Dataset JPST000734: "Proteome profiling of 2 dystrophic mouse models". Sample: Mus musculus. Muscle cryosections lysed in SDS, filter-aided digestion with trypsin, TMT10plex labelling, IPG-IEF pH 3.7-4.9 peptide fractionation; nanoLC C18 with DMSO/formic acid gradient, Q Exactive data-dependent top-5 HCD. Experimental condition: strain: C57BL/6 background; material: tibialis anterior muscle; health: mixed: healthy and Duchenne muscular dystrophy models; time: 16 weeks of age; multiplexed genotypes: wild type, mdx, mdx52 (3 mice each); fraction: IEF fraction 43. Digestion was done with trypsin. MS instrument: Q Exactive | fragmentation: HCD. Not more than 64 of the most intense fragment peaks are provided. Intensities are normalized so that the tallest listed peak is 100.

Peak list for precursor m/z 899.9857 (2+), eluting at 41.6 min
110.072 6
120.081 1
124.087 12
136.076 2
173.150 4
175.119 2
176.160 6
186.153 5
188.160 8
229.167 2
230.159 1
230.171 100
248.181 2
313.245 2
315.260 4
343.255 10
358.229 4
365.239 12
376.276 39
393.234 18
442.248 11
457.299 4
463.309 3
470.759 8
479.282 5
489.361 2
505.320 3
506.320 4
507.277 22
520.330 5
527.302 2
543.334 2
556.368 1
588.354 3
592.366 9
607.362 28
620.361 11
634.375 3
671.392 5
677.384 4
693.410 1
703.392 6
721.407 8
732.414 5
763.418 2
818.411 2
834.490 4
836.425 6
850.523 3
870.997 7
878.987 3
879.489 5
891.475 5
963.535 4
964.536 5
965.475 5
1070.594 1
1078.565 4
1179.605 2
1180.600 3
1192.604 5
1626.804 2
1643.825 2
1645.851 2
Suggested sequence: (tmt)-YNLTLENN(deam)SGSK(tmt) 0.95
Calculated monoisotopic mass: 1797.9514 Da; Mass error: +3.0 ppm; Share of listed intensity explained: 66%; Bond coverage: 10 of 11; Taxon: Mus musculus; Order not fixed by the main ion series: N7-N8
Ions assigned:
- 136.076: immonium Y
- 230.171: intact tag
- 365.239: a(1)
- 376.276: y(1)
- 393.234: b(1)
- 463.309: y(2)
- 479.282: a(2)
- 507.277: b(2)
- 520.330: y(3)
- 592.366: a(3)
- 607.362: y(4)
- 620.361: b(3)
- 693.410: a(4)
- 703.392: b(4)-H2O
- 721.407: b(4)
- 834.490: b(5)
- 836.425: y(6)
- 891.475: precursor-NH3++
- 963.535: b(6)
- 964.536: b(6) isotope
- 965.475: y(7)
- 1078.565: y(8)
- 1179.605: y(9)
- 1192.604: b(8)